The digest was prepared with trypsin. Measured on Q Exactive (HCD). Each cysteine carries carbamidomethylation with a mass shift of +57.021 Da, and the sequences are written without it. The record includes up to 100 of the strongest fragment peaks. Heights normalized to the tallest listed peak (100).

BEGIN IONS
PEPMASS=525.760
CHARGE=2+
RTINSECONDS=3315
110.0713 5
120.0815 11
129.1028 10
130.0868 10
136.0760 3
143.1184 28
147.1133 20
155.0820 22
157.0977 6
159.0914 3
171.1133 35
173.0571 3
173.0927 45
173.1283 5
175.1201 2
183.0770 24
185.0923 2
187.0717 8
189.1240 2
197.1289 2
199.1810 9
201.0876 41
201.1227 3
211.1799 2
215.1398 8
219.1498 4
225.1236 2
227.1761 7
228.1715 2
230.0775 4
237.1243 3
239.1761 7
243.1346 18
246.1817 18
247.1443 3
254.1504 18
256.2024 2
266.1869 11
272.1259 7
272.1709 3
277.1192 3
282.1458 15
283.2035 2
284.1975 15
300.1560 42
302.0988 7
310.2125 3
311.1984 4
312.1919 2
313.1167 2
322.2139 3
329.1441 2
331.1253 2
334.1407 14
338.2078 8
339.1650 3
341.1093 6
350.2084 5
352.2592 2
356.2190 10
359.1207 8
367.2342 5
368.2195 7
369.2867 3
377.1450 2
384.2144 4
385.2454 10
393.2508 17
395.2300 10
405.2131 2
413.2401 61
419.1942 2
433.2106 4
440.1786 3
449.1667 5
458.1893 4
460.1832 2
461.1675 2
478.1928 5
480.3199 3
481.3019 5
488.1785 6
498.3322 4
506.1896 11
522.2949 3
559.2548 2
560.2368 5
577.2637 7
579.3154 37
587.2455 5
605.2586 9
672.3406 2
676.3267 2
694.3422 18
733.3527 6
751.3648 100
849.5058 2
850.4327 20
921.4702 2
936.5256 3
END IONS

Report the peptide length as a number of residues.
It contains 10 residues.

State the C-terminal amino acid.
K, that is, lysine.

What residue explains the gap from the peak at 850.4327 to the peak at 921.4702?
The residue mass of alanine (A) is 71.0371, which matches the gap of 71.0375.

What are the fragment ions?
120.0815 immonium F | 129.1028 y1-H2O | 130.0868 y1-NH3 | 143.1184 int AV-CO | 147.1133 y1 | 157.0977 int VG | 171.1133 int AV | 173.0571 int GD | 173.0927 a2 | 183.0770 b2-H2O | 187.0717 int GE | 201.0876 b2 | 219.1498 int FV-CO | 228.1715 y2-H2O | 230.0775 int GDG | 246.1817 y2 | 247.1443 int FV | 272.1259 int VGD | 277.1192 int EF | 282.1458 b3-H2O | 300.1560 b3 | 302.0988 int DGE | 329.1441 int VGDG | 334.1407 int GEF | 339.1650 b4-H2O | 359.1207 int GDGE | 393.2508 y3 | 433.2106 int GEFV | 449.1667 int DGEF | 522.2949 y4 | 579.3154 y5 | 676.3267 y6-H2O | 694.3422 y6 | 733.3527 y7-H2O | 751.3648 y7 | 850.4327 y8 | 921.4702 y9

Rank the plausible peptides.
EAVGDGEFVK 99%